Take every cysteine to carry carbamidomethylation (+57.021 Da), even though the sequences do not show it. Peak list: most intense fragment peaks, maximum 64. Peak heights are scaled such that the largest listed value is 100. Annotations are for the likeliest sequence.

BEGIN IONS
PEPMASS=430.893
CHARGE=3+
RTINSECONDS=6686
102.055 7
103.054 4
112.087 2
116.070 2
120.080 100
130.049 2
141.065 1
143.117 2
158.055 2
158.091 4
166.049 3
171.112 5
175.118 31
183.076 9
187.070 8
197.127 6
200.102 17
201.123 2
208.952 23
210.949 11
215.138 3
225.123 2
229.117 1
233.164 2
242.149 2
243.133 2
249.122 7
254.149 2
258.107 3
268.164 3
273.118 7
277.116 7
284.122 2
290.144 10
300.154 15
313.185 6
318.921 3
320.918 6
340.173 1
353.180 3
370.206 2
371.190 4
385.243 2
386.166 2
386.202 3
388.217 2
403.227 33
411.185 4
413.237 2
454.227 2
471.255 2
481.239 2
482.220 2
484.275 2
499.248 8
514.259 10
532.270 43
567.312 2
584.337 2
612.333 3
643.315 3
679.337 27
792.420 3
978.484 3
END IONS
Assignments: y1 +R 175.118, y2 +D 290.144, y3 +L 403.227, y4 +E 532.270, y5 +F 679.337, y5^2 340.173, y6 +I 792.420, y8 +GE 978.484, b2 +AQ 200.102, b3 +L 313.185, b4 +G 370.206, b5 +E 499.248, b6 +I 612.333, y1-17 158.091, y2-17 273.118, y3-17 386.202, y4-18 514.259, b2-17 183.076, b4-17 353.180, b5-18 481.239, b5-17 482.220, a5 471.255, a6 584.337, int LG-28 143.117, int LG 171.112, int GE 187.070, int LD-28 201.123, int EI-28 215.138, int EI-18 225.123, int LD 229.117, int QL 242.149, int EI 243.133, int FE-28 249.122, int FE 277.116, int LGE 300.154, int LGEI 413.237, imm E 102.055, imm R-17 112.087, imm F 120.080
Match: AQLGEIFELDR (0.99)
Mods: none; Molecular formula: C57H91N15O19; Theoretical neutral mass: 1289.6616 Da; Share of listed intensity explained: 80%; Bond coverage: 9 of 10; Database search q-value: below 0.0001; Measured neutral mass: 1289.657 Da; Stretches of unproven order: A1-Q2

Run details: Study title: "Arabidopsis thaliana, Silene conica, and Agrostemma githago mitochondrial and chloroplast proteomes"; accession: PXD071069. Sample details: organism: Arabidopsis thaliana; strain: Col-0; material: purified chloroplasts from rosette leaves; time: about 9 weeks after sowing; medium: potting mix, short day (10 h light); extract: PreOmics iST lysis, S-trap tryptic digest. Proteins were subjected to digestion with trypsin. Spectra were acquired by HCD fragmentation; the instrument was Q Exactive HF.